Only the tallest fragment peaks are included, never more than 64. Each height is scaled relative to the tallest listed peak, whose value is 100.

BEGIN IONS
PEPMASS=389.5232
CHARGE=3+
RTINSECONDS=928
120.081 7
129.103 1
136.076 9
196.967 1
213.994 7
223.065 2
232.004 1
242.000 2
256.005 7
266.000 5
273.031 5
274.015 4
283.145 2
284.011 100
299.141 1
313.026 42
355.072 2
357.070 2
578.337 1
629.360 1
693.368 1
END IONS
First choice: FYYDGKVM[Oxidation]K (confidence 0.90)
Elemental formula: C55H79N11O15S; Matched intensity: 11%; Bond coverage: 2 of 8; Observed mass: 1165.548 Da; Order not fixed by the main ion series: F1-Y3, G5-K9
Annotated peaks:
120.081: imm. F
129.103: y1-H2O+
136.076: imm. Y
283.145: a2+
578.337: y5+
629.360: y6-CH4SO+
693.368: y6+

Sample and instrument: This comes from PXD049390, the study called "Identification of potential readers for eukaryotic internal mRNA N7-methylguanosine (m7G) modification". The biological material was derived from Homo sapiens. Conditions of this sample: strain: HepG2; material: cell lysate; extract: biotinylated RNA probe streptavidin pull-down; fraction: gel band 03. Peptides were generated by digestion with trypsin. Mass spectrometer: Orbitrap Fusion Lumos.